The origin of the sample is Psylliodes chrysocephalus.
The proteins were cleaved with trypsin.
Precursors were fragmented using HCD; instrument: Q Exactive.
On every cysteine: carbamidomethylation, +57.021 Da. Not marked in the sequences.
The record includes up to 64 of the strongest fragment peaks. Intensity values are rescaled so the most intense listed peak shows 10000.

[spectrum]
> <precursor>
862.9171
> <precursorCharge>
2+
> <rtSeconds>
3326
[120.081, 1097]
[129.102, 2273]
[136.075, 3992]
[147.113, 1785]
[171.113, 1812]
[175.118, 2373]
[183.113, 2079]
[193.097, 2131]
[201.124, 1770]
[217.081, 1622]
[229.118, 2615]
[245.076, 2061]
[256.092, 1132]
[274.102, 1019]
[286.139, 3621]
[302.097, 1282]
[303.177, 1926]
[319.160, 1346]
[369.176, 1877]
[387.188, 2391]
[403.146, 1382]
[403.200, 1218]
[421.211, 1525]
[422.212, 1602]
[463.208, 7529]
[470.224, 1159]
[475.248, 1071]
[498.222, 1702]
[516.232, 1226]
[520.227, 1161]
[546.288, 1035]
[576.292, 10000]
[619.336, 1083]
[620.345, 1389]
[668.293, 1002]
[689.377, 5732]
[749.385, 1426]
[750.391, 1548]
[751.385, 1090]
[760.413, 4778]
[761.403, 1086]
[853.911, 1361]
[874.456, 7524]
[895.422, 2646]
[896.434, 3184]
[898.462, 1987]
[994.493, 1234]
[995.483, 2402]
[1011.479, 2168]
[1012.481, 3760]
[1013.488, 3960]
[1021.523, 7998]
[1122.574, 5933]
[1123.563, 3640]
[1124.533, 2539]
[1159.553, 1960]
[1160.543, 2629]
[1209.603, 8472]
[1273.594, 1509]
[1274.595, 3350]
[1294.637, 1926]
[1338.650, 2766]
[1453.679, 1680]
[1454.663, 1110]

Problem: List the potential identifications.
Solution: LGTDESTFNAILCQR
Certainty: 99%

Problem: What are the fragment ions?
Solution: 576.292 y4, 1209.603 y10, 1021.523 y8, 463.208 y3, 874.456 y7, 1122.574 y9, 689.377 y5, 760.413 y6, 1338.650 y11, 387.188 b4, 175.118 y1, 245.076 int DE, 303.177 y2, 369.176 b4-18, 171.113 b2, 498.222 b5-18, 1453.679 y12, 217.081 int TD, 403.146 int GTDE, 853.911 precursor-18^2, 516.232 b5, 256.092 int GTD-18, 120.081 immonium F, 274.102 int GTD

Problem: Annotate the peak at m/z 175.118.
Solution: At m/z 175.118 the ion is y1, which denotes the last residue (R), charge 1+.

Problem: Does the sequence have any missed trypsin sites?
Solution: There are none.